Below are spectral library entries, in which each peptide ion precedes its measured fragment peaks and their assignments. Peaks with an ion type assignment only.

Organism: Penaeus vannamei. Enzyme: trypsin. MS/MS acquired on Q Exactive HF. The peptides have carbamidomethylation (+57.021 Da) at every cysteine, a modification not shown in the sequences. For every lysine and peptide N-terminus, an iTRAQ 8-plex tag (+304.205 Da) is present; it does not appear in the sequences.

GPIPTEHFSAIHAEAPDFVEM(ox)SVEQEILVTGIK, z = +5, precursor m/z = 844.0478
  101.071 <8> "Q immonium"
  102.055 <15> "E immonium"
  110.072 <25> "H immonium"
  201.123 <11> "int(VT)"
  213.086 <12> "int(PD)"
  229.118 <11> "int(VE)"
  240.097 <23> "int(EQ-H2O)"
  258.108 <31> "int(EQ)"
  277.086 <11> "int(EM(ox))"
  362.233 <9> "b1"
  369.139 <12> "int(EQE-H2O)"
  371.190 <8> "int(QEI)"
  376.156 <9> "int(VEM(ox))"
  387.150 <12> "int(EQE)"
  451.316 <100> "y1"
  564.401 <31> "y2"
  572.370 <15> "b3"
  597.982 <13> "b14+++"
  621.422 <82> "y3"
  621.660 <18> "b15+++"
  692.352 <37> "b17+++"
  722.469 <68> "y4"
  727.903 <10> "b11++"
  741.379 <41> "b18+++"
  774.401 <24> "b19+++"
  774.733 <38> "b19+++ iso1"
  796.435 <11> "b12++"
  817.413 <35> "b20+++"
  821.540 <38> "y5"
  831.941 <10> "b13++"
  866.426 <15> "b21+++"
  895.438 <9> "b22+++"
  896.465 <24> "b14++"
  931.989 <43> "b15++"
  934.627 <23> "y6"
  971.483 <7> "b24+++"
  1038.027 <17> "b17++"
  1111.564 <24> "b18++"
  1161.103 <23> "b19++"
  1225.629 <12> "b20++"
Certainty: 99%

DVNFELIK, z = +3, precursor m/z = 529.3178
  102.055 <18> "E immonium"
  199.181 <6> "int(LI-CO)"
  214.118 <2> "int(VN)"
  227.175 <3> "int(LI)"
  249.122 <2> "int(FE-CO)"
  277.119 <13> "int(FE)"
  282.703 <7> "y2++"
  305.210 <11> "cleaved tag"
  390.201 <2> "int(FEL)"
  420.237 <52> "b1"
  451.316 <100> "y1"
  491.310 <3> "a2"
  519.307 <27> "b2"
  564.400 <42> "y2"
  605.347 <4> "a3"
  616.331 <3> "b3-NH3"
  633.349 <92> "b3"
  677.486 <21> "y3"
  752.424 <9> "a4"
  780.419 <32> "b4"
  806.529 <4> "y4"
  881.462 <6> "a5"
  892.434 <5> "b5-NH3"
  909.462 <49> "b5"
  994.551 <3> "a6"
  1022.537 <11> "b6"
Certainty: 99%

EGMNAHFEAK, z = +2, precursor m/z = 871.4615
  110.072 <55> "H immonium"
  406.260 <15> "a1"
  434.252 <100> "b1"
  451.314 <93> "y1"
  472.729 <29> "b6++"
  491.273 <27> "b2"
  522.354 <43> "y2"
  546.265 <8> "b7++"
  610.784 <22> "b8++"
  622.312 <22> "b3"
  651.395 <23> "y3"
  736.360 <59> "b4"
  798.468 <43> "y4"
  807.398 <66> "b5"
  862.468 <20> "prec-H2O++"
  862.955 <22> "prec-NH3++"
  935.533 <27> "y5"
  944.458 <52> "b6"
  1006.572 <11> "y6"
  1091.507 <23> "b7"
  1120.608 <9> "y7"
  1220.557 <39> "b8"
  1251.642 <8> "y8"
  1291.615 <25> "b9"
  1308.658 <23> "y9"
Certainty: 99%

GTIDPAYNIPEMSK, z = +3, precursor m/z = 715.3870
  136.076 <100> "Y immonium"
  169.098 <7> "int(PA)"
  199.108 <20> "int(PE-CO)"
  227.102 <38> "int(PE)"
  229.118 <4> "int(ID)"
  278.113 <24> "int(YN)"
  332.158 <4> "int(PAY)"
  358.143 <5> "int(PEM)"
  439.239 <4> "y5-H2O++"
  446.204 <13> "int(PAYN)"
  448.244 <28> "y5++"
  451.314 <29> "y1"
  463.275 <16> "b2"
  538.347 <29> "y2"
  548.366 <5> "a3"
  576.362 <15> "b3"
  669.386 <32> "y3"
  691.388 <97> "b4"
  788.435 <4> "b5"
  831.479 <6> "a6"
  859.478 <81> "b6"
  895.482 <89> "y5"
  994.547 <3> "a7"
  1008.562 <4> "y6"
  1022.544 <16> "b7"
  1136.583 <40> "b8"
  1249.665 <5> "b9"
Certainty: 99%